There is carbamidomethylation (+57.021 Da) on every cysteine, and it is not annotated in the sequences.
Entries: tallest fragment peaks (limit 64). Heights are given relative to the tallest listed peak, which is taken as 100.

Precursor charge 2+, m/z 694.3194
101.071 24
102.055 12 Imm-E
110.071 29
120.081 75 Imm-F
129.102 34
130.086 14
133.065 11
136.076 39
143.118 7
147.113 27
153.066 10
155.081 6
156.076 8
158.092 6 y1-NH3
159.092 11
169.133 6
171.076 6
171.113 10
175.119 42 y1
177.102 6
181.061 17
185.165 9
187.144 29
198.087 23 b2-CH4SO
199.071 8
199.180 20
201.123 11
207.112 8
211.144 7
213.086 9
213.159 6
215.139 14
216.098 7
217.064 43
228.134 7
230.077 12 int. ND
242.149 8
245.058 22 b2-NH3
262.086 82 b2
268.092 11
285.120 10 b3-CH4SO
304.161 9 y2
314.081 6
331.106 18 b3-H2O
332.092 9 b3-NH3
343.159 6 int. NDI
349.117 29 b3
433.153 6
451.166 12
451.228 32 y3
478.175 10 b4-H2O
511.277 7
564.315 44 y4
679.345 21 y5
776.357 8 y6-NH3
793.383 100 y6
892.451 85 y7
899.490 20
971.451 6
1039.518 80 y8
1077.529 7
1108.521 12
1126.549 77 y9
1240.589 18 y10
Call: M[+15.9949]NSFVNDIFER (0.99)
Monoisotopic mass: 1386.6238 Da; Error: +0.3 ppm; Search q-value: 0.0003; Observed mass: 1386.624 Da; Specificity: one end was not made by the enzyme; Residues whose order the peaks leave open: none

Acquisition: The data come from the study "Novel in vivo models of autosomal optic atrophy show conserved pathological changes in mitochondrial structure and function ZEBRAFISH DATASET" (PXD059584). The biological material was derived from Danio rerio. Sample conditions: material: larval heads. Proteins were cut into peptides with trypsin. Instrument: Q Exactive. Processing: isotope clusters collapsed and converted to charge 1; other peaks left as measured.